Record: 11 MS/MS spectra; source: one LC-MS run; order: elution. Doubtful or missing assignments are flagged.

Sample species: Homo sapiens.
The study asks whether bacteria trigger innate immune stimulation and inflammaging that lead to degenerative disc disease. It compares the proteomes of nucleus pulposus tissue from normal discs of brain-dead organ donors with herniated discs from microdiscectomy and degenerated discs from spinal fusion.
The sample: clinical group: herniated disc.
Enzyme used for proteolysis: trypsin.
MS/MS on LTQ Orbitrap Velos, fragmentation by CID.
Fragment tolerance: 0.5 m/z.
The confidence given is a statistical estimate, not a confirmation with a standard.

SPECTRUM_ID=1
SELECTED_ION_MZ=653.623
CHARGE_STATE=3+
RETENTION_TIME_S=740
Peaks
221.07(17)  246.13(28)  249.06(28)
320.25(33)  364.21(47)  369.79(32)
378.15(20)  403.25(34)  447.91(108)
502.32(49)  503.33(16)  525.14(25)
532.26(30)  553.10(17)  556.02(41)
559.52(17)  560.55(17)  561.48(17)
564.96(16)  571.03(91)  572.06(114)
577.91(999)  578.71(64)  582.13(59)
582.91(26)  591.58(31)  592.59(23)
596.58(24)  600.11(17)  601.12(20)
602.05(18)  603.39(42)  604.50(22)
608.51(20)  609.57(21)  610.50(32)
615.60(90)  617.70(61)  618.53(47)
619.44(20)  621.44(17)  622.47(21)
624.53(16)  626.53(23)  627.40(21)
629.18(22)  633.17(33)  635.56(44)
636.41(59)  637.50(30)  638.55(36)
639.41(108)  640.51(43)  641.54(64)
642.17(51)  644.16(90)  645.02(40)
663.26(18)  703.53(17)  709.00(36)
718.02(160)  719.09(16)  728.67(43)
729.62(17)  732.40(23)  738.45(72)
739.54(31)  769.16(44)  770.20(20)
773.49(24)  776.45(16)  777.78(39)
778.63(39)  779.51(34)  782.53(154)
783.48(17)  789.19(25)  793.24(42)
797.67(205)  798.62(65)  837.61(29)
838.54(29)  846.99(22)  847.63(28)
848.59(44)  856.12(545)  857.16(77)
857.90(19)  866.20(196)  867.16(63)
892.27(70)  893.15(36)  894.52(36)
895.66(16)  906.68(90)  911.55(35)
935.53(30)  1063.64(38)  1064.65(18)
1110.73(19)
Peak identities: nothing assigned
Suggested sequence: none found

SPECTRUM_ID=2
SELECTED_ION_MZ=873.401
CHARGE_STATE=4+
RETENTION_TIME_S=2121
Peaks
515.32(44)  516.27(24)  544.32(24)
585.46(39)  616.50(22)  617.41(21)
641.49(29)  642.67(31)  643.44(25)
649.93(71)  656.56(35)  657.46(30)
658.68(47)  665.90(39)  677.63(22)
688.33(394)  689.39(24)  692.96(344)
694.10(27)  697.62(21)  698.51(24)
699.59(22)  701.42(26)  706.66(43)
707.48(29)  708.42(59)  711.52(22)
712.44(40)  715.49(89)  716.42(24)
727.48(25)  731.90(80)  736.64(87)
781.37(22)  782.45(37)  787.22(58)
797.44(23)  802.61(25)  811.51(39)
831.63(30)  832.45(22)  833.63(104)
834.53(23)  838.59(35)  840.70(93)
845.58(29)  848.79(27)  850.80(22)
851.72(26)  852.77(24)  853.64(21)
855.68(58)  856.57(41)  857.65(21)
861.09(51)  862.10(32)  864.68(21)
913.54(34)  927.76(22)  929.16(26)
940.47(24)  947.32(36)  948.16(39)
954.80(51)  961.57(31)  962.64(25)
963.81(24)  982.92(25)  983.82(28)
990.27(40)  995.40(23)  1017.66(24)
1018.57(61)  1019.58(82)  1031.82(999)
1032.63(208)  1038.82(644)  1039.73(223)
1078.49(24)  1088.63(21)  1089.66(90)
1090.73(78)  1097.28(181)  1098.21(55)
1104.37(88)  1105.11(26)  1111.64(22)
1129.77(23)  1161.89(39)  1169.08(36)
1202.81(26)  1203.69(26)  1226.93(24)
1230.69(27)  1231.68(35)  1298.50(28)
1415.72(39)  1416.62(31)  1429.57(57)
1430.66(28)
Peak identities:
736.64	y6
1111.64	y9 +FVE
833.63	y15++
1031.82	y19++
688.33	y19+++
1097.28	y20++ +M
1089.66	y29+++
712.44	b6
811.51	b7 +V
940.47	b8 +E
1298.50	b11 +NDE
1429.57	b12 +M
715.49	b12++
1430.66	b12 isotope
Suggested sequence: SHC[+57.0215]IAE[+14.0157]VENDEMPADLPSLAADFVESKDVC[+57.0215]K (prob. 50%); alternatively SHC[+57.0215]IAEVE[+14.0157]NDEMPADLPSLAADFVESKDVC[+57.0215]K (prob. 30%)
The peaks do not settle the modification site.

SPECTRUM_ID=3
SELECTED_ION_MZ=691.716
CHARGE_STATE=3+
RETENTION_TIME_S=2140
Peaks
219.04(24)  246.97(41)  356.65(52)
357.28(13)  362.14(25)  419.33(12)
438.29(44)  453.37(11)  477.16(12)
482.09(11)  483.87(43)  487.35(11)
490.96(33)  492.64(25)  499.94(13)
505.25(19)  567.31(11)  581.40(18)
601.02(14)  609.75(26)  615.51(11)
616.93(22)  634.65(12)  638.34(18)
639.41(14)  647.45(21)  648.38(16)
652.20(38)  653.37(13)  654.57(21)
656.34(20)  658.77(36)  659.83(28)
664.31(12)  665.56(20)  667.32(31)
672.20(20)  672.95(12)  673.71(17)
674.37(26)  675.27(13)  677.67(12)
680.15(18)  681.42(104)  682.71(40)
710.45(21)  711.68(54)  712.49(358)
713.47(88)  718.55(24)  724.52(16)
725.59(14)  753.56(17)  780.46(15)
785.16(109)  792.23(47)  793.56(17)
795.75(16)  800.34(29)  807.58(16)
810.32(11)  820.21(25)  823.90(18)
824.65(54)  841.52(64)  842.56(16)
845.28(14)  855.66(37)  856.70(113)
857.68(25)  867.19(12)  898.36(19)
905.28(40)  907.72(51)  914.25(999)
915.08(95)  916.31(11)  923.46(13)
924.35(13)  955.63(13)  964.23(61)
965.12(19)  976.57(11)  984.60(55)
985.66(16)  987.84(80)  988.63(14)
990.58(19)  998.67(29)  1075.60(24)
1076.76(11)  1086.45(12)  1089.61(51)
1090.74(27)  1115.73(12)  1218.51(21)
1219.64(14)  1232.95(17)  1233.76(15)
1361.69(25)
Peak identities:
712.49	y6
841.52	y7 +E
984.60	y8 +E[+14.0157]
647.45	y11++ +PLV
711.68	y12++ +K
856.70	y14++ +E[+14.0157]F
914.25	y15++ +D
987.84	y16++ +F
362.14	b3 +VFD
652.20	b5 +E[+14.0157]F
1089.61	b9
616.93	b10++ +E[+14.0157]
1361.69	b11 +E
681.42	b11++
907.72	b15++
964.23	b16++ +I
483.87	y8-H2O++
785.16	y13++ or b13-H2O++
653.37	b5 isotope
713.47	y6 isotope
842.56	y7 isotope
985.66	y8 isotope
1090.74	b9 isotope
Suggested sequence: VFDE[+14.0157]FKPLVE[+14.0157]EPQNLIK (prob. 70%); alternatively VFDE[+14.0157]FKPLVEE[+14.0157]PQNLIK (prob. 15%)
The peaks do not settle the modification site.

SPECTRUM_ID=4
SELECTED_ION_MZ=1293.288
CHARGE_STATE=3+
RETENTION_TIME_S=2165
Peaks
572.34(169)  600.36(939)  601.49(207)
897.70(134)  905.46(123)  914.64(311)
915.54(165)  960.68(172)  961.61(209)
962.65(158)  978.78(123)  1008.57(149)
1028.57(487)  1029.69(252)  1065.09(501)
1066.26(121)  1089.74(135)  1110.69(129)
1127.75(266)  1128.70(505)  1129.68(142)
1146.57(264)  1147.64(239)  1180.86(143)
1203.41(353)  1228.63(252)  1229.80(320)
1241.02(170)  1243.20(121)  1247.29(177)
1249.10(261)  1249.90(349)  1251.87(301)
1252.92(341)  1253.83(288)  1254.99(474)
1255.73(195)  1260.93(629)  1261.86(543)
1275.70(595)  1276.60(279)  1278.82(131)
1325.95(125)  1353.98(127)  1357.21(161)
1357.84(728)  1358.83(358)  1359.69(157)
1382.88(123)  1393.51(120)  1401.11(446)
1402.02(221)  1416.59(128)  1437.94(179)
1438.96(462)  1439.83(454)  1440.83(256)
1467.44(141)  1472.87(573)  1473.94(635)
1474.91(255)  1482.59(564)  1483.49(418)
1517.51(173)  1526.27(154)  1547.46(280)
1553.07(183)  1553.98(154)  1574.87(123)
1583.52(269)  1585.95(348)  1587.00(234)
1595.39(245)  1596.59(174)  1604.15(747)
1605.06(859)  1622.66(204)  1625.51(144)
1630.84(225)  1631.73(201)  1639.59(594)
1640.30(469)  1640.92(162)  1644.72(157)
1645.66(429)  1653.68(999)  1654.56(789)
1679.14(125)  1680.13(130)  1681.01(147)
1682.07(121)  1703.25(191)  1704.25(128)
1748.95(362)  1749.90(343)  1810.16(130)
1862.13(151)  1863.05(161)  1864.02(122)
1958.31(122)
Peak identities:
600.36	y5
1128.70	y10
1229.80	y11 +T
1473.94	y13 +DE
1249.90	y21++
1357.84	y23++ +SE
1401.11	y24++ +S
1547.46	y26++ +EY
1604.15	y27++ +N
1653.68	y28++ +V
572.34	b5
914.64	b8 +VNE
1622.66	b14
1008.57	b17++ +KHQ
1203.41	b20++ +LYI
1260.93	b21++ +D
1583.52	b27++
1110.69	y10-H2O
1630.84	b28-H2O++
1146.57	b19++ or b10-H2O
1482.59	b25++ or y25++
601.49	y5 isotope
1129.68	y10 isotope
1474.91	y13 isotope
Suggested sequence: DNENVVNEYSSELEKHQLYIDETVNSN[+0.9840]IPTNLR (prob. 15%); alternatively DNENVVNEYSSELEKHQLYIDETVN[+0.9840]SNIPTNLR (prob. 15%); alternatively DNENVVNEYSSELEKHQ[+0.9840]LYIDETVNSNIPTNLR (prob. 10%); alternatively DNENVVN[+0.9840]EYSSELEKHQLYIDETVNSNIPTNLR (prob. 5%)
The peaks do not settle the modification site.

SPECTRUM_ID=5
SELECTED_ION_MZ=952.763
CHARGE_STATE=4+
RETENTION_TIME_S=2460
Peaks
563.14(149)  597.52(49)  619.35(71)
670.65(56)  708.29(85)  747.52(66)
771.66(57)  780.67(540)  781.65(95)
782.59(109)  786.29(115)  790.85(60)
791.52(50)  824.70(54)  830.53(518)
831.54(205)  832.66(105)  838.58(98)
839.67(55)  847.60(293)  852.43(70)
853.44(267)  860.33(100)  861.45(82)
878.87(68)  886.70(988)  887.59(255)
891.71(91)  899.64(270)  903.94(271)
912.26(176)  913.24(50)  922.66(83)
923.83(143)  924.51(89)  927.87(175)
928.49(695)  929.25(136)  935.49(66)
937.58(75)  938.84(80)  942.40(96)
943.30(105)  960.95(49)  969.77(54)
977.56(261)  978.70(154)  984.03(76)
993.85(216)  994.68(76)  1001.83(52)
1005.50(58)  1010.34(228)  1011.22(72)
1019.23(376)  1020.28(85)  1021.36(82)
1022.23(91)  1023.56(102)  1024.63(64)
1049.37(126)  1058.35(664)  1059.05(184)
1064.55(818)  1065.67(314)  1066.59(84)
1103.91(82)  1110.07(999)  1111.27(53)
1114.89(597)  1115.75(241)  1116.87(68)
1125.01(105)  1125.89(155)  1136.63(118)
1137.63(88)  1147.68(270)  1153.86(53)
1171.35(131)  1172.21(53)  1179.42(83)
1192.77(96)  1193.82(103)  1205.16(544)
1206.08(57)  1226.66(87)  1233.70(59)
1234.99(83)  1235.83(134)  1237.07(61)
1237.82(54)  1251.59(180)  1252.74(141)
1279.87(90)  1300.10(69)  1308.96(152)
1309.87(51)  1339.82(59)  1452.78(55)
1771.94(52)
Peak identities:
830.53	y7
977.56	y8 +F
1064.55	y9 +S
1192.77	y10 +K
1339.82	y11 +F
780.67	y13++ +GY
1771.94	y15 +PN[+0.9840]
886.70	y15++
943.30	y16++ +I
1058.35	y18++ +ET
1114.89	y19++ +I
786.29	y20+++ +K
1235.83	y21++ +N
853.44	y22+++ +S
891.71	y23+++ +D
1110.07	y28+++
747.52	b7
860.33	b8 +L
1023.56	b9 +Y
1136.63	b10 +L
1251.59	b11 +D
1452.78	b13 +SN
790.85	b14++ +K
912.26	b16++ +IE
1019.23	b18++ +TI
1125.01	b20++ +PN[+0.9840]
1153.86	b21++ +G
1308.96	b23++ +YF
1005.50	b9-H2O
1233.70	b11-H2O
993.85	y17++ or b26+++
831.54	y7 isotope
978.70	y8 isotope
1024.63	b9 isotope
1065.67	y9 isotope
1137.63	b10 isotope
1252.74	b11 isotope
Suggested sequence: VPTAIHQLYLDSNKIETIPN[+0.9840]GYFKSFPNLAFIR (prob. 95%)
Modified residues: deamidation on N20 | Monoisotopic mass: 3807.0036 Da | Bonds covered: 20 of 32

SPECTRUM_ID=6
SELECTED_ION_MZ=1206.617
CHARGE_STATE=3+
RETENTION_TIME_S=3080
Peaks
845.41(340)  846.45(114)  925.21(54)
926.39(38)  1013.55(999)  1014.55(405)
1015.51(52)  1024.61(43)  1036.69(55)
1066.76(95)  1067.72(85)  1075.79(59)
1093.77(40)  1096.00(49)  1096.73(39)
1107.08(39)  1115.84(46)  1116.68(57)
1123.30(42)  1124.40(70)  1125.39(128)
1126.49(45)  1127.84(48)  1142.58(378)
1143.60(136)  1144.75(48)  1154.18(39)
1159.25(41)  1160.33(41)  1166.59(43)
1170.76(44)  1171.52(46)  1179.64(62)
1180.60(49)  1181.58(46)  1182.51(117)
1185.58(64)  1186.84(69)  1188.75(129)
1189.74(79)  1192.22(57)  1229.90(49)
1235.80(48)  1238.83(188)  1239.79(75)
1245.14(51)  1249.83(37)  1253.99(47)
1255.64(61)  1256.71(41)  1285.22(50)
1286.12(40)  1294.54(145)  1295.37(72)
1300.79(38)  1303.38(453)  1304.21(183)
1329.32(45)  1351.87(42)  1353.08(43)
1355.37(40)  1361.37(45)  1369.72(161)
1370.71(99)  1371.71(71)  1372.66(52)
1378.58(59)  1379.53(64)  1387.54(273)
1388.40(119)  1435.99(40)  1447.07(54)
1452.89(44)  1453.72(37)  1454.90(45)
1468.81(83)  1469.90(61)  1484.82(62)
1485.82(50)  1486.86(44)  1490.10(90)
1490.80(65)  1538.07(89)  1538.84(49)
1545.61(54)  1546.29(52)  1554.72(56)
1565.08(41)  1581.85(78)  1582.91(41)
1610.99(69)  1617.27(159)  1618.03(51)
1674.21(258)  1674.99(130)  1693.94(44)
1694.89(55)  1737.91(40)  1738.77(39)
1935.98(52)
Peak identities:
845.41	y8
1013.55	y10 +PA
1142.58	y11 +E
1255.64	y12 +L
1369.72	y13 +N
1468.81	y14 +V
1737.91	b16
1935.98	b18 +VV
1125.39	b21++ +TLV
1182.51	b22++ +N
1238.83	b23++ +L
1303.38	b24++ +E
1387.54	b26++ +PA
1538.07	b29++ +PGF
1617.27	b31++ +SA
1674.21	b32++ +N
1066.76	b20-H2O++ or y30+++
846.45	y8 isotope
1014.55	y10 isotope
1143.60	y11 isotope
1256.71	y12 isotope
1370.71	y13 isotope
1469.90	y14 isotope
1738.77	b16 isotope
Suggested sequence: AYAN[+0.9840]DKFTPSEQVEGVVVTLVNLEPAPGFSANPR (prob. 50%); alternatively AYANDKFTPSEQ[+0.9840]VEGVVVTLVNLEPAPGFSANPR (prob. 25%)
The peaks do not settle the modification site.

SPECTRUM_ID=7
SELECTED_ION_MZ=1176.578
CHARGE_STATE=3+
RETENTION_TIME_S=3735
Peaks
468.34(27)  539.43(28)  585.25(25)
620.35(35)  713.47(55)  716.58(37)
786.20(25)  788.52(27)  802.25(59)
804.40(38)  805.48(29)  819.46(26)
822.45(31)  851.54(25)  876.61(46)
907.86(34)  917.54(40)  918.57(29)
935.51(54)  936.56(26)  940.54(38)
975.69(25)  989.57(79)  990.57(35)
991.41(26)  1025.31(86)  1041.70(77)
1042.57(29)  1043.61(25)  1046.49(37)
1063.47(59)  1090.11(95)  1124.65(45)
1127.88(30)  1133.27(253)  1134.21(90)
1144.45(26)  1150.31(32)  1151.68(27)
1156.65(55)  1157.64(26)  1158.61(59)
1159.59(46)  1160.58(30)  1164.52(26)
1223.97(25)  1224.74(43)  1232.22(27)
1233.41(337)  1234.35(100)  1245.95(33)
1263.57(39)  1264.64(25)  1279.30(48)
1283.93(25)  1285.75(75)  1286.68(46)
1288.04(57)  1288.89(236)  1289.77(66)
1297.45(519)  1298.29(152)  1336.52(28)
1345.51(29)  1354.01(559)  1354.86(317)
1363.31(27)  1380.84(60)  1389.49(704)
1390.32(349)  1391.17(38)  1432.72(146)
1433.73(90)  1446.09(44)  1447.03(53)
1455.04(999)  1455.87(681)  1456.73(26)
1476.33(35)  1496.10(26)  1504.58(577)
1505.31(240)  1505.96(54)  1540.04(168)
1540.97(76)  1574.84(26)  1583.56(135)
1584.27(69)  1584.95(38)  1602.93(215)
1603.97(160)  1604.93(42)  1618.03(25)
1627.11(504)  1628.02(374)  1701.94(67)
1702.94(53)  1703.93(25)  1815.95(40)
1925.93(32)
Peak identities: nothing assigned
Suggested sequence: unassigned

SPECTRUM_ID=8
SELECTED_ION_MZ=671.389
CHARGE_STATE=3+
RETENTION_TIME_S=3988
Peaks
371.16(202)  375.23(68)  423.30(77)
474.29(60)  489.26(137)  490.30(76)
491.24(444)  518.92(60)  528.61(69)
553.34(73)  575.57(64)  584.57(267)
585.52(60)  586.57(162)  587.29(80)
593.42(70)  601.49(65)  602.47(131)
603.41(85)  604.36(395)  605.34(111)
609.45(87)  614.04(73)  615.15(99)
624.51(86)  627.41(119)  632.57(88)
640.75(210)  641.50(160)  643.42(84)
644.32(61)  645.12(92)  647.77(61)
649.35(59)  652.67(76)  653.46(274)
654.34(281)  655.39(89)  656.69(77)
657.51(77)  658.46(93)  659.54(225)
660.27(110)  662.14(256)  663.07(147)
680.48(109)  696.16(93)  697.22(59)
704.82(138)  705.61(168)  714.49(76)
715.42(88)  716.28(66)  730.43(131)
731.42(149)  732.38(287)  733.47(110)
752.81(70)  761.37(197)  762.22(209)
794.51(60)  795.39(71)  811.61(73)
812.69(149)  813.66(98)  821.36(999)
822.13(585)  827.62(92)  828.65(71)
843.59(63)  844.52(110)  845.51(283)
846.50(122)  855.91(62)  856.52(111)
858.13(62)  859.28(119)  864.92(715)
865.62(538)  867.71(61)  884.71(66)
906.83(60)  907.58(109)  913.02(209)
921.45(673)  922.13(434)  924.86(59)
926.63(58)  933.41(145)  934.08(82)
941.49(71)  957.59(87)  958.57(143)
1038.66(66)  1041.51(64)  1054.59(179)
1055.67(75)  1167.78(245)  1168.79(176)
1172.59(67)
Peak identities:
491.24	y4
604.36	y5 +L
732.38	y6 +Q
845.51	y7 +L
958.57	y8 +I
821.36	y14++
864.92	y15++ +S
921.45	y16++ +L
371.16	b4
680.48	b7 +PLV
794.51	b8 +N
907.58	b9 +L
1054.59	b10 +F
1167.78	b11 +I
584.57	b11++
587.29	y5-NH3
941.49	y8-NH3
605.34	y5 isotope
733.47	y6 isotope
846.50	y7 isotope
1055.67	b10 isotope
1168.79	b11 isotope
Suggested sequence: GLLSPLVNLFILQLN[+0.9840]NN[+0.9840]K (prob. 35%); alternatively GLLSPLVNLFILQLNN[+0.9840]N[+0.9840]K (prob. 35%); alternatively GLLSPLVNLFILQLN[+0.9840]N[+0.9840]NK (prob. 25%)
The peaks do not settle the modification site.

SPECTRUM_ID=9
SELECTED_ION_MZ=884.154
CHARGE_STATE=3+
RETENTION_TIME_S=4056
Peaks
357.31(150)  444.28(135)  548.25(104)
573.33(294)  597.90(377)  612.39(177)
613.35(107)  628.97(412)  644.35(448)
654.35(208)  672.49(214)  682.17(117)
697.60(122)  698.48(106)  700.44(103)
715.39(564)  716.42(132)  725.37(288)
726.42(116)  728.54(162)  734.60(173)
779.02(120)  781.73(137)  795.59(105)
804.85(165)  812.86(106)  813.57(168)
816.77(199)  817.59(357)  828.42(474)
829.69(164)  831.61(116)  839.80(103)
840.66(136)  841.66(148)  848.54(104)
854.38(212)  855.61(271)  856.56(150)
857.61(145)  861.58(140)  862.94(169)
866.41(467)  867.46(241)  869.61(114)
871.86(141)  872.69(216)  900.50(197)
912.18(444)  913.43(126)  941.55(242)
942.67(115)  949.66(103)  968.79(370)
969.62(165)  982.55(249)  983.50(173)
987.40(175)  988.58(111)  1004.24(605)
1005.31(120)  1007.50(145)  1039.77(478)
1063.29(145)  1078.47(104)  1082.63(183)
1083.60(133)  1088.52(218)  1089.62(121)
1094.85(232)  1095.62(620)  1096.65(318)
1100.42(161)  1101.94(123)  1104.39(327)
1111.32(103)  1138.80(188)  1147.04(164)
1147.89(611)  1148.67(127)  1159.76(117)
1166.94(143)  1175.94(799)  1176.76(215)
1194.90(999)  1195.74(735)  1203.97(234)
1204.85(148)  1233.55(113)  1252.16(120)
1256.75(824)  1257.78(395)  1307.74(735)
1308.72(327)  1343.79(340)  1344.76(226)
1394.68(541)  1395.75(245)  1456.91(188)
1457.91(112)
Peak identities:
357.31	y3 +LPK
444.28	y4 +S
573.33	y5 +E
644.35	y6 +A
715.39	y7 +A
828.42	y8 +L
941.55	y9 +I
1088.52	y10 +F
1159.76	y11 +A
1256.75	y12 +P
628.97	y12++
1343.79	y13 +S
672.49	y13++
1456.91	y14 +L
1175.94	y22++
725.37	b7
854.38	b8 +E
982.55	b9 +Q
1095.62	b10 +I
1307.74	b12 +VL
654.35	b12++
1394.68	b13 +S
855.61	b16++ +PAF
912.18	b17++ +I
968.79	b18++ +L
1004.24	b19++ +A
1039.77	b20++ +A
1104.39	b21++ +E
1147.89	b22++ +S
1078.47	b10-NH3
1138.80	b22-H2O++
716.42	y7 isotope
726.42	b7 isotope
942.67	y9 isotope
983.50	b9 isotope
1089.62	y10 isotope
1096.65	b10 isotope
1257.78	y12 isotope
1308.72	b12 isotope
1344.76	y13 isotope
1395.75	b13 isotope
1457.91	y14 isotope
Suggested sequence: NADPAE[+14.0157]LEQIVLSPAFILAAESLPK (prob. 60%); alternatively NAD[+14.0157]PAELEQIVLSPAFILAAESLPK (prob. 20%)
The peaks do not settle the modification site.

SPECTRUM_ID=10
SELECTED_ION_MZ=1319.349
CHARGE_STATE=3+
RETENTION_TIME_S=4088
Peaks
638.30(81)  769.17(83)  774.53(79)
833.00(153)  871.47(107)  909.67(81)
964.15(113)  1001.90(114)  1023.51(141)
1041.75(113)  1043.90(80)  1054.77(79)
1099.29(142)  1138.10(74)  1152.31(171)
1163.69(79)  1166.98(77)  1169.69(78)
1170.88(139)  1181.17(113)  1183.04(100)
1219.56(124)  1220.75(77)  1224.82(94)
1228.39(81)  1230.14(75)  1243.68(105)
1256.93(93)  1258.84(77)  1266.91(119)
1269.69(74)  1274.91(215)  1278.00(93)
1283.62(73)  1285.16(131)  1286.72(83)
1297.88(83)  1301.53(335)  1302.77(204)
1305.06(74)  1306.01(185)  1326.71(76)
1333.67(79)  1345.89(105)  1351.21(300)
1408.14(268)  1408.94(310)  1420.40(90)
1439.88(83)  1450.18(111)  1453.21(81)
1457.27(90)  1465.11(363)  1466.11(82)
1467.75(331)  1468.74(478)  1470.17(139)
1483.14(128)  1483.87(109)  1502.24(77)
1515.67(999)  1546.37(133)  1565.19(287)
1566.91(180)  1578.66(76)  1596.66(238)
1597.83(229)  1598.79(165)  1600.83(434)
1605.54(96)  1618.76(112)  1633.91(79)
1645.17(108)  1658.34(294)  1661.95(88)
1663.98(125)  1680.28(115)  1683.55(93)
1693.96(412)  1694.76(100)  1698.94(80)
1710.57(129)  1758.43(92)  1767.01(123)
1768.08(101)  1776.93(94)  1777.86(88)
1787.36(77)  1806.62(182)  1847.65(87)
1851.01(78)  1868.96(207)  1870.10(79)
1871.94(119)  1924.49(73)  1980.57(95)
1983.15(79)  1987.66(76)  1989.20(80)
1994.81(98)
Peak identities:
1224.82	y11
833.00	y15++
1181.17	y21++
1351.21	y25++
1408.94	y26++ +D
1465.11	y27++ +L
1515.67	y28++ +T
1565.19	y29++ +V
1600.83	y30++ +A
1658.34	y31++ +D
1693.96	y32++ +A
1758.43	y33++ +E
1851.01	y35++ +AN
1326.71	b14
1054.77	b21++
964.15	b20-H2O++
1243.68	b25-H2O++
1301.53	b26-H2O++
1468.74	a16
Suggested sequence: AIAANEADAVTLDAGLVYDAYLAPN[+0.9840]N[+0.9840]LKPVVAEFYGSK (prob. 40%)

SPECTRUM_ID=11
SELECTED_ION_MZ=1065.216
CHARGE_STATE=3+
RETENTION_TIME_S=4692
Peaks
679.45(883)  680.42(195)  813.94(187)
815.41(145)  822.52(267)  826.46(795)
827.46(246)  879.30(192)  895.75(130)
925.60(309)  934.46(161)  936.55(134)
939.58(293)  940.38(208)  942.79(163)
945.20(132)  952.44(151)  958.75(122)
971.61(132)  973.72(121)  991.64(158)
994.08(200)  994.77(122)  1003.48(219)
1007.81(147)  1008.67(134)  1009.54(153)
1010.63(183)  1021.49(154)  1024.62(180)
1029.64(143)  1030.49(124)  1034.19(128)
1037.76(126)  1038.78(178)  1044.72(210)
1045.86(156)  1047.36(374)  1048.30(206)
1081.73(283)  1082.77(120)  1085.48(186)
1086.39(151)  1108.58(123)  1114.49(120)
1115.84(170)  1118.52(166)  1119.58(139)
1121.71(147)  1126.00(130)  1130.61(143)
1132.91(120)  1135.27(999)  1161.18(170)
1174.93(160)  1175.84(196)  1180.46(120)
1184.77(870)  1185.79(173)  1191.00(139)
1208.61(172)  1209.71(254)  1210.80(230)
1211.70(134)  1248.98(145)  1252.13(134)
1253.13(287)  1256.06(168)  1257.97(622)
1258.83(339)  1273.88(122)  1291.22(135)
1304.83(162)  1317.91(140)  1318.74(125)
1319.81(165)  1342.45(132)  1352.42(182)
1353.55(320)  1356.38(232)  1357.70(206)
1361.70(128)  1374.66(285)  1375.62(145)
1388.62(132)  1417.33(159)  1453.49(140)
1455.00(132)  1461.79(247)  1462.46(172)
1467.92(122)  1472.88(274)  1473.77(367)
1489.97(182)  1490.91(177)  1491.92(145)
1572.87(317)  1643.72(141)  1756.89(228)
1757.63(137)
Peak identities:
679.45	y5
826.46	y6 +F
925.60	y7 +V
1024.62	y8 +V
1081.73	y9 +G
1209.71	y10 +Q
1010.63	y18++
815.41	b7
1374.66	b12
1473.77	b13 +V
1572.87	b14 +V
822.52	b15++ +A
1756.89	b16 +L
879.30	b16++
936.55	b17++ +D
1135.27	b21++
1184.77	b22++ +V
1257.97	b23++ +F
1461.79	b26++ +PYF
1304.83	y11-H2O
680.42	y5 isotope
827.46	y6 isotope
1082.77	y9 isotope
1210.80	y10 isotope
1375.62	b12 isotope
Suggested sequence: C[+71.0371]EVIEGLEDDTVVVALDLQGVVFPYFPR (prob. 65%)